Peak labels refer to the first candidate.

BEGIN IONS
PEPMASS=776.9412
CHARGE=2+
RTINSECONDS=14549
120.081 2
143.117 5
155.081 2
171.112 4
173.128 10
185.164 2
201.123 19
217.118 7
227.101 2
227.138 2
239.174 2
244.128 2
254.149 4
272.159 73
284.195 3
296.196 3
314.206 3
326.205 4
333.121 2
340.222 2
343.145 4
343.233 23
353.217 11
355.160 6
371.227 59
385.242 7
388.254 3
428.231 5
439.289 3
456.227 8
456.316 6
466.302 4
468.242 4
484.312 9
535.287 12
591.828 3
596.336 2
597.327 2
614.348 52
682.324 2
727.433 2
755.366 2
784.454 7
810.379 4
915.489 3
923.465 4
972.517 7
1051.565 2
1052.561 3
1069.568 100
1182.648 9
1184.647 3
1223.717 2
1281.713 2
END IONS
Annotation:
388.254 y3
614.348 y5
727.433 y6
784.454 y7
915.489 y8
972.517 y9
1069.568 y10
535.287 y10^2+
1182.648 y11
591.828 y11^2+
1281.713 y12
201.123 b2
272.159 b3
371.227 b4
484.312 b5
596.336 y5-H2O
597.327 y5-NH3
1051.565 y10-H2O
254.149 b3-H2O
353.217 b4-H2O
466.302 b5-H2O
173.128 a2
343.233 a4
456.316 a5
143.117 internal AV-CO
155.081 internal PG
171.112 internal AV
227.101 internal PE
284.195 internal LAV
343.145 internal PGMG
355.160 internal PEQ
456.227 internal PGMGI
468.242 internal IPEQ
Leading candidate: SLAVIPGMGIPEQLK 99%
PTMs: none | Elemental formula: C70H121N17O20S | Monoisotopic mass: 1551.8695 Da | Error: -1.0 ppm | Backbone bonds with an ion: 10 of 14 | Order not shown by the fragments: S1-L2, P11-E12, Q13-K15

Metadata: Sample source (organism): Homo sapiens. Sample conditions: strain: K562; treatment: none (nuclear proteome); extract: nuclear extract, FASP digest; method: label-free, SAX fractionation; fraction: SAX pH 11. The data were collected using HCD fragmentation.